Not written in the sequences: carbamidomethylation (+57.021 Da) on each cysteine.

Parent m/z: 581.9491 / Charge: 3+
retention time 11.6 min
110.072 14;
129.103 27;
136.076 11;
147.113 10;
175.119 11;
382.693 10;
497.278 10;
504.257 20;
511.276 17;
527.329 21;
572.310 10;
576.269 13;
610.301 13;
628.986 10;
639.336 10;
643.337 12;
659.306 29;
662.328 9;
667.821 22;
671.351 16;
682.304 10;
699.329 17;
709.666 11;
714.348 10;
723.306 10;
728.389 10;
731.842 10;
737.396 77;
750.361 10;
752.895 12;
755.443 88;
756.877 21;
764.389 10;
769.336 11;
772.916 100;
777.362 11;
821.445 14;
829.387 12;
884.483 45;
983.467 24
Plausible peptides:
1) RLSAVLDEHM(ox)DDQAK [probable, 90%]
Modifications: oxidation on M10; Calculated mass: 1742.8257 Da; Order not shown by the fragments: R1-V5, L6-D7, D11-A14
Fragment annotation: b7 755.443, b8 884.483, y1-H2O 129.103, b5 527.329, b9 2+ 511.276, immonium H 110.072, y5 576.269, y1 147.113, y6 723.306

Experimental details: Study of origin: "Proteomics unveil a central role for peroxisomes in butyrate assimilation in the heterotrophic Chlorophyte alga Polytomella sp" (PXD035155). This one is from Polytomella sp. SAG 198.80. The sample: strain: SAG 198.80; material: cells; medium: HBP medium with butyrate (1 gC/L); time: exponential growth phase. Protein cleavage by trypsin. Instrument for these spectra: Q Exactive HF.